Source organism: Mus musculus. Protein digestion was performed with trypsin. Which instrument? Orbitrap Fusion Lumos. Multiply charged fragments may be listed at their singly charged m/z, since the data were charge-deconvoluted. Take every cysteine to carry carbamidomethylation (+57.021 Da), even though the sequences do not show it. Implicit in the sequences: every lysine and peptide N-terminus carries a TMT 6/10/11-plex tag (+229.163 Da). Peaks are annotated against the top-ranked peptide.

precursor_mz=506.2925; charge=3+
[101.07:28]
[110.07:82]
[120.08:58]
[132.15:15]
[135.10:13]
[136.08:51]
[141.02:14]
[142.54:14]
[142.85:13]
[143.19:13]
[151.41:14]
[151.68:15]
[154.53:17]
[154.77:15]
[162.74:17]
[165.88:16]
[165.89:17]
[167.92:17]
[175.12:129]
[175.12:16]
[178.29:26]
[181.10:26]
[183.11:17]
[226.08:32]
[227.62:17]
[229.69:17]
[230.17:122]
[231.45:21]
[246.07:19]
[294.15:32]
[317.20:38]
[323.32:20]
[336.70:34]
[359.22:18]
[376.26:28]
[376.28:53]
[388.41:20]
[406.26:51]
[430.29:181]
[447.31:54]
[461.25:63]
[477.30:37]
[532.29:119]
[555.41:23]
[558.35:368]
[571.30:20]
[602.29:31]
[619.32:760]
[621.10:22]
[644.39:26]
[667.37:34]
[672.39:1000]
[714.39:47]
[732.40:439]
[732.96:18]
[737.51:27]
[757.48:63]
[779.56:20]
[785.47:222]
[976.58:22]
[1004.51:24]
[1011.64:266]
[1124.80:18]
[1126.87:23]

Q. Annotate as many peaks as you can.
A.
| m/z | ion |
|---|---|
| 101.07 | Q immonium |
| 175.12 | y1 |
| 230.17 | whole tag |
| 317.20 | b1 |
| 430.29 | b2 |
| 461.25 | y4 |
| 532.29 | y5 |
| 558.35 | b3 |
| 602.29 | y6-NH3 |
| 619.32 | y6 |
| 644.39 | a4 |
| 672.39 | b4 |
| 714.39 | y7-H2O |
| 732.40 | y7 |
| 757.48 | a5 |
| 785.47 | b5 |

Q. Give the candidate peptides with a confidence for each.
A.
#1 SLQNLLSASQAR: 0.99

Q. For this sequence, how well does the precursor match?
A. The theoretical value, m/z 506.2930, yields a relative error of -1.0 ppm.

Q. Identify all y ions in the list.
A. y1, y4, y5, y6 and y7.